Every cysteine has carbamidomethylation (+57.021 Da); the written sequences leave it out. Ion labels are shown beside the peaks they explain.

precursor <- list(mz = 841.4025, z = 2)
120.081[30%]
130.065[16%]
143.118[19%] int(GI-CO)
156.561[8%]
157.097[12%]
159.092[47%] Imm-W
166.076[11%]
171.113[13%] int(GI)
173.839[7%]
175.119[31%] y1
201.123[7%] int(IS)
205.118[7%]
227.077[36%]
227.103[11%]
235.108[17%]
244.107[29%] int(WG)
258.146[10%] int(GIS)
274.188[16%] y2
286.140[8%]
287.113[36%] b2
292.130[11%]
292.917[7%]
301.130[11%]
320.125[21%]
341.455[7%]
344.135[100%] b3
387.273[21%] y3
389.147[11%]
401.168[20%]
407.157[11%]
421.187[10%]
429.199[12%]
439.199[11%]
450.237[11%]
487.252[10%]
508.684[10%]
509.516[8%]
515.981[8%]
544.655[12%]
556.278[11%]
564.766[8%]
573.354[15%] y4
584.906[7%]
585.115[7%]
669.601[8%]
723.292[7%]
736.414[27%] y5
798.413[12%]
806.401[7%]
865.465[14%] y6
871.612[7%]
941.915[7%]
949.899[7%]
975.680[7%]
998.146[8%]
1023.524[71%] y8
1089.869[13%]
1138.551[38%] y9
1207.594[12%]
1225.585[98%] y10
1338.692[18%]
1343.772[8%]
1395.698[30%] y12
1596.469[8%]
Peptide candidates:
- [+43.0058]-GWGISDGTEYWIVR, high
Modifications: carbamylation on the N-terminus
Formula: C77H108N20O23
Calculated monoisotopic mass: 1680.7896 Da
Mass error: +0.5 ppm
Explained intensity: 55%
Cleavages seen: 11 of 13
Neutral mass: 1680.790 Da

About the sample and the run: Source species: Homo sapiens. Sample details: clinical group: histologically normal; time: adult; material: monocytes; extract: basic reversed-phase peptide fractionation; method: basic reversed-phase fractionation, LTQ Orbitrap Elite; fraction: 22. Dissociation method: HCD.